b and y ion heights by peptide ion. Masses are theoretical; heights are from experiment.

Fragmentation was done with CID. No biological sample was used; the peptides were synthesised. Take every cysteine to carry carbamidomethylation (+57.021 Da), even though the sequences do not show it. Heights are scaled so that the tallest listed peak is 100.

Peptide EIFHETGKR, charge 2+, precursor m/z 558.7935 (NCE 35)
175.119 | 22 <y1>
231.145 | 3 <y4^2+>
243.134 | 13 <b2>
264.134 | 1 <b4^2+>
303.214 | 11 <y2>
360.235 | 5 <y3>
364.196 | 2 <y6^2+>
379.179 | 4 <b6^2+>
390.202 | 1 <b3>
407.690 | 4 <b7^2+>
437.730 | 12 <y7^2+>
461.283 | 3 <y4>
494.272 | 21 <y8^2+>
527.261 | 100 <b4>
590.326 | 2 <y5>
656.304 | 2 <b5>
727.385 | 4 <y6>
757.352 | 2 <b6>
814.373 | 3 <b7>
874.453 | 15 <y7>
942.468 | 12 <b8>
987.537 | 1 <y8>

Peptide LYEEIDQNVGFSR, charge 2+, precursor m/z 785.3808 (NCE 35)
262.151 | 15 <y2>
277.155 | 9 <b2>
340.180 | 1 <y6^2+>
404.209 | 1 <y7^2+>
406.197 | 10 <b3>
409.219 | 17 <y3>
461.723 | 3 <y8^2+>
466.241 | 100 <y4>
518.265 | 4 <y9^2+>
535.240 | 16 <b4>
565.309 | 32 <y5>
647.307 | 23 <y11^2+>
648.324 | 20 <b5>
679.352 | 43 <y6>
728.839 | 10 <y12^2+>
763.351 | 48 <b6>
807.411 | 34 <y7>
891.409 | 13 <b7>
922.438 | 91 <y8>
1005.452 | 11 <b8>
1035.522 | 38 <y9>
1104.521 | 34 <b9>
1161.542 | 9 <b10>
1164.564 | 29 <y10>
1293.607 | 22 <y11>
1308.611 | 16 <b11>
1395.643 | 5 <b12>
1456.670 | 1 <y12>

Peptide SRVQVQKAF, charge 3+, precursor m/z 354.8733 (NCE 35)
166.086 | 17 <y1>
172.108 | 1 <b3^2+>
183.113 | 1 <y3^2+>
236.137 | 36 <b4^2+>
237.123 | 1 <y2>
244.140 | 8 <b2>
247.142 | 12 <y4^2+>
285.672 | 43 <b5^2+>
296.676 | 24 <y5^2+>
343.209 | 22 <b3>
365.218 | 19 <y3>
410.240 | 16 <y7^2+>
413.748 | 1 <b7^2+>
449.267 | 45 <b8^2+>
471.267 | 46 <b4>
488.290 | 1 <y8^2+>
493.277 | 100 <y4>
570.336 | 7 <b5>
592.345 | 29 <y5>
698.394 | 1 <b6>

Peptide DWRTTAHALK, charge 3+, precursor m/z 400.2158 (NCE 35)
147.113 | 14 <y1>
166.121 | 1 <y3^2+>
229.611 | 1 <b3^2+>
234.650 | 43 <y4^2+>
260.197 | 7 <y2>
270.169 | 10 <y5^2+>
280.135 | 3 <b4^2+>
302.114 | 5 <b2>
320.692 | 4 <y6^2+>
330.659 | 5 <b5^2+>
331.234 | 41 <y3>
366.177 | 4 <b6^2+>
371.216 | 5 <y7^2+>
434.707 | 36 <b7^2+>
449.267 | 49 <y8^2+>
458.215 | 5 <b3>
468.293 | 38 <y4>
470.225 | 100 <b8^2+>
526.767 | 50 <b9^2+>
539.330 | 24 <y5>
542.307 | 14 <y9^2+>
559.262 | 5 <b4>
640.378 | 4 <y6>
660.310 | 8 <b5>
731.347 | 24 <b6>
741.425 | 1 <y7>
868.406 | 1 <b7>
939.443 | 1 <b8>

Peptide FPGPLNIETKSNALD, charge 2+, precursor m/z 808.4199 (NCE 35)
245.128 | 1 <b2>
247.129 | 2 <y2>
302.150 | 1 <b3>
318.166 | 3 <y3>
399.203 | 1 <b4>
432.209 | 1 <y4>
512.287 | 12 <b5>
519.241 | 6 <y5>
549.303 | 2 <b10^2+>
592.819 | 10 <b11^2+>
609.322 | 19 <y11^2+>
626.330 | 13 <b6>
647.336 | 10 <y6>
649.841 | 19 <b12^2+>
685.359 | 24 <b13^2+>
686.359 | 22 <y13^2+>
734.886 | 80 <y14^2+>
739.414 | 25 <b7>
741.901 | 100 <b14^2+>
748.384 | 32 <y7>
868.456 | 52 <b8>
877.426 | 31 <y8>
969.504 | 29 <b9>
990.510 | 20 <y9>
1097.599 | 32 <b10>
1104.553 | 21 <y10>
1184.631 | 9 <b11>
1217.637 | 1 <y11>
1298.674 | 9 <b12>
1314.690 | 12 <y12>
1369.711 | 2 <b13>
1371.711 | 15 <y13>

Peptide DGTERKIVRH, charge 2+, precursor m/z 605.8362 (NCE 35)
274.103 | 1 <b3>
403.146 | 1 <b4>
404.767 | 7 <y6^2+>
411.246 | 1 <y3>
450.251 | 1 <b8^2+>
469.288 | 1 <y7^2+>
519.812 | 2 <y8^2+>
524.330 | 1 <y4>
528.301 | 56 <b9^2+>
548.323 | 100 <y9^2+>
559.247 | 3 <b5>
652.425 | 4 <y5>
687.342 | 1 <b6>
800.426 | 1 <b7>
899.495 | 2 <b8>
1038.617 | 2 <y8>
1055.596 | 4 <b9>

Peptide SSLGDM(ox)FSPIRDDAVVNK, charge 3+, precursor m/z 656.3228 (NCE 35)
230.150 | 1 <y4^2+>
261.156 | 1 <y2>
288.155 | 1 <b3>
323.182 | 1 <y6^2+>
345.177 | 1 <b4>
360.224 | 1 <y3>
380.695 | 1 <y7^2+>
458.746 | 3 <y8^2+>
459.293 | 1 <y4>
460.204 | 1 <b5>
515.288 | 1 <y9^2+>
530.330 | 2 <y5>
563.814 | 18 <y10^2+>
604.292 | 2 <b11^2+>
607.239 | 10 <b6>
607.330 | 10 <y11^2+>
661.806 | 1 <b12^2+>
680.865 | 7 <y12^2+>
719.319 | 2 <b13^2+>
754.308 | 15 <b7>
754.382 | 15 <y13^2+>
754.838 | 15 <b14^2+>
760.384 | 1 <y7>
804.372 | 1 <b15^2+>
811.896 | 11 <y14^2+>
840.406 | 100 <y15^2+>
841.340 | 11 <b8>
853.906 | 1 <b16^2+>
896.949 | 31 <y16^2+>
910.928 | 1 <b17^2+>
916.485 | 1 <y8>
938.392 | 1 <b9>
940.465 | 2 <y17^2+>
1029.569 | 1 <y9>
1051.476 | 1 <b10>
1126.621 | 1 <y10>
1207.578 | 1 <b11>
1213.654 | 1 <y11>
1322.604 | 1 <b12>
1508.669 | 1 <b14>

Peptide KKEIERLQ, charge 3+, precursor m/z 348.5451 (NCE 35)
129.102 | 13 <b2^2+>
147.076 | 8 <y1>
208.634 | 6 <y3^2+>
250.166 | 1 <b4^2+>
257.197 | 5 <b2>
260.160 | 1 <y2>
386.240 | 1 <b3>
392.737 | 2 <b6^2+>
394.219 | 16 <y6^2+>
416.262 | 30 <y3>
449.279 | 100 <b7^2+>
458.267 | 27 <y7^2+>
499.324 | 2 <b4>
545.304 | 1 <y4>
628.366 | 1 <b5>
658.388 | 1 <y5>
784.468 | 1 <b6>
787.431 | 1 <y6>

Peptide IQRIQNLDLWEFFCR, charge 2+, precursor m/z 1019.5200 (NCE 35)
335.150 | 1 <y2>
398.251 | 3 <b3>
482.218 | 1 <y3>
491.277 | 1 <b8^2+>
511.335 | 2 <b4>
529.250 | 1 <y7^2+>
547.819 | 1 <b9^2+>
629.286 | 23 <y4>
639.394 | 3 <b5>
643.305 | 1 <y9^2+>
700.327 | 1 <y10^2+>
705.380 | 2 <b11^2+>
753.437 | 4 <b6>
758.329 | 6 <y5>
764.356 | 1 <y11^2+>
778.915 | 1 <b12^2+>
820.898 | 1 <y12^2+>
866.521 | 5 <b7>
898.949 | 5 <y13^2+>
932.464 | 1 <b14^2+>
944.408 | 17 <y6>
981.548 | 100 <b8>
1057.492 | 96 <y7>
1094.632 | 8 <b9>
1172.519 | 14 <y8>
1280.711 | 8 <b10>
1285.603 | 6 <y9>
1399.646 | 8 <y10>
1409.754 | 28 <b11>
1527.705 | 5 <y11>
1556.822 | 6 <b12>
1640.789 | 9 <y12>
1703.890 | 7 <b13>
1796.890 | 1 <y13>
1863.921 | 6 <b14>

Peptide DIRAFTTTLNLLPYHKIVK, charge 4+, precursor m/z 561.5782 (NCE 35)
180.136 | 1 <y3^2+>
193.113 | 1 <b3^2+>
228.632 | 2 <b4^2+>
229.118 | 4 <b2>
244.184 | 2 <y4^2+>
246.181 | 1 <y2>
263.166 | 1 <y6^3+>
295.517 | 1 <y7^3+>
302.166 | 4 <b5^2+>
312.713 | 1 <y5^2+>
333.211 | 1 <y8^3+>
352.690 | 7 <b6^2+>
359.265 | 2 <y3>
446.615 | 14 <y11^3+>
453.738 | 8 <b8^2+>
456.257 | 4 <b4>
487.360 | 7 <y4>
510.280 | 12 <b9^2+>
547.663 | 7 <y14^3+>
555.855 | 1 <y9^2+>
567.301 | 4 <b10^2+>
586.318 | 3 <b15^3+>
596.685 | 3 <y15^3+>
603.325 | 17 <b5>
612.877 | 100 <y10^2+>
620.365 | 2 <y16^3+>
623.843 | 14 <b11^2+>
624.419 | 18 <y5>
629.016 | 3 <b16^3+>
666.711 | 9 <b17^3+>
669.419 | 42 <y11^2+>
680.385 | 6 <b12^2+>
699.733 | 6 <b18^3+>
704.373 | 18 <b6>
710.093 | 1 <y18^3+>
719.943 | 74 <y12^2+>
728.912 | 10 <b13^2+>
770.466 | 52 <y13^2+>
787.482 | 5 <y6>
805.420 | 11 <b7>
810.443 | 1 <b14^2+>
820.990 | 15 <y14^2+>
884.535 | 21 <y7>
894.525 | 2 <y15^2+>
906.468 | 13 <b8>
997.619 | 1 <y8>
999.562 | 1 <b17^2+>
1019.552 | 2 <b9>
1064.636 | 1 <y18^2+>
1110.703 | 1 <y9>
1133.595 | 1 <b10>
1224.746 | 1 <y10>
1246.679 | 1 <b11>
1337.830 | 1 <y11>
1359.763 | 1 <b12>